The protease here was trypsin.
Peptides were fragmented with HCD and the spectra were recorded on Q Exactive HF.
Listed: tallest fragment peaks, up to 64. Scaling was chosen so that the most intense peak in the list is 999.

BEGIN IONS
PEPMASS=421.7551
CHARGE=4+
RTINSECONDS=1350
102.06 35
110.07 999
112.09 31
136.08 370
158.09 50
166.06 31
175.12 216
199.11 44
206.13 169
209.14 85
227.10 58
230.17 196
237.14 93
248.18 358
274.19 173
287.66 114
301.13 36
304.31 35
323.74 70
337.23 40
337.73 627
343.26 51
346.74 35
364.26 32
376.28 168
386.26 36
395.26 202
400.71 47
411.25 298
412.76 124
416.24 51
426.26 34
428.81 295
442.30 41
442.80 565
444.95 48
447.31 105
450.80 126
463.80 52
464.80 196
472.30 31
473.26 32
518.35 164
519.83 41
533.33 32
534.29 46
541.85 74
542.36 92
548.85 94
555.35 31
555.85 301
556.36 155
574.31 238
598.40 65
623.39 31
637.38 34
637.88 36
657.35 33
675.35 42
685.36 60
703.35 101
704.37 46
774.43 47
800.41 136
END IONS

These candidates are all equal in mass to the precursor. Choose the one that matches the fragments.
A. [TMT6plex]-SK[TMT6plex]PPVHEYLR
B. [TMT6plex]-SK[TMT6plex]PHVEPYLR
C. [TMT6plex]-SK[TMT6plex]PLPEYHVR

C, sequence [TMT6plex]-SK[TMT6plex]PLPEYHVR. Number of matched b and y ions: 3 for A, 3 for B and 14 for C.

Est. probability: 0.99
Assigned peaks:
110.07 → imm(H)
337.73 → b(2) 2+
442.80 → b(4) 2+
136.08 → imm(Y)
555.85 → b(6) 2+
411.25 → y(3)
574.31 → y(4)
175.12 → y(1)
230.17 → intact tag
274.19 → y(2)
206.13 → y(3) 2+
800.41 → y(6)
287.66 → y(4) 2+
703.35 → y(5)
237.14 → internal HV
209.14 → internal HV-CO
227.10 → internal PE
158.09 → y(1)-NH3
400.71 → y(6) 2+
199.11 → internal PE-CO
386.26 → b(3) 2+
301.13 → internal YH
637.88 → b(7) 2+ isotope
102.06 → imm(E)
637.38 → b(7) 2+
112.09 → imm(R-NH3)